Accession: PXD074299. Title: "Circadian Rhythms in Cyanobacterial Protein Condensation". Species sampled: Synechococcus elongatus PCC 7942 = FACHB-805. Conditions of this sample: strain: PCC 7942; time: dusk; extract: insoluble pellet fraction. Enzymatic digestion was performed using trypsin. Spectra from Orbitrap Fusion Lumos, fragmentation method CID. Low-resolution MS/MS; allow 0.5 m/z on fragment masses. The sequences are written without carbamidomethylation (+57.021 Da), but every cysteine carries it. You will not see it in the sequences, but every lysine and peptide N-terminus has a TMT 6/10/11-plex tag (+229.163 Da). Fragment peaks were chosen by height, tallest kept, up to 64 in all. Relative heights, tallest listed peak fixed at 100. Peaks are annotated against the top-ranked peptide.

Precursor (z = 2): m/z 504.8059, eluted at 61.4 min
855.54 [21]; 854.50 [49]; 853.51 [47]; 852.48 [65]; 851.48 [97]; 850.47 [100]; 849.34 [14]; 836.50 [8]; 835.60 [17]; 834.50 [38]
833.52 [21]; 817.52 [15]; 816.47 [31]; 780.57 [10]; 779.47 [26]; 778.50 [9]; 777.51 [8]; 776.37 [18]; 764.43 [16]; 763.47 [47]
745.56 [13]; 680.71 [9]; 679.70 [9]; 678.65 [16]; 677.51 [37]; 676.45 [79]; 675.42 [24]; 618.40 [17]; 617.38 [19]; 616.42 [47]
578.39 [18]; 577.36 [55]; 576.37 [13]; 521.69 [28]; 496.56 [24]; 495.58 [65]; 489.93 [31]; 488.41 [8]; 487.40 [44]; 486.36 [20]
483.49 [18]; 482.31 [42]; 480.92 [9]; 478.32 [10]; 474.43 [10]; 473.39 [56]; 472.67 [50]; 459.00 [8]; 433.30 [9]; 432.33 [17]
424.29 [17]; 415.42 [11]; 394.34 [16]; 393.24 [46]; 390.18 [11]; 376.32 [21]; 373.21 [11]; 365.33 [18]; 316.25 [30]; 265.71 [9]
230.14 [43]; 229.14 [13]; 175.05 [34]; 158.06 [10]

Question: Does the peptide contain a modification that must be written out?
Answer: No, nothing to report.

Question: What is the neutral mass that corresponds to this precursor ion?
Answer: Applying (m/z − 1.00728) × 2 yields 1007.597 Da.

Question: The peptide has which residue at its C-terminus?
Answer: Arginine, written R.

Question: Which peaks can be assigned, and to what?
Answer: y1 +R (175.05), y4 +VSA (432.33), y6 +LA (616.42), b1 +Y (393.24), b3 +LA (577.36), b4 +V (676.45), b5 +S (763.47), b6 +A (834.50), y1-NH3 (158.06), y2-NH3 (229.14), b6-H2O (816.47), a1 (365.33), a2 (478.32), p-H2O^2 (495.58), b1 13C (394.34), b3 13C (578.39), y6 13C (617.38), b4 13C (677.51), b5 13C (764.43), b6-H2O 13C (817.52), b6 13C (835.60)

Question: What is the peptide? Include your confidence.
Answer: YLAVSAR, probability 0.98

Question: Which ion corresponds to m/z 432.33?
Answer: Peak m/z 432.33 -> y4: the last 4 residues (VSAR), charge 1+.

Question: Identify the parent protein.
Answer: Photosystem II assembly protein Ycf48 (ycf48, Q31P11), residues 191 to 197; the same sequence is also encoded elsewhere (other genes: 1).

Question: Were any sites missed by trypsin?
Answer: None present.

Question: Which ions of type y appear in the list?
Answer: y1, y4 and y6.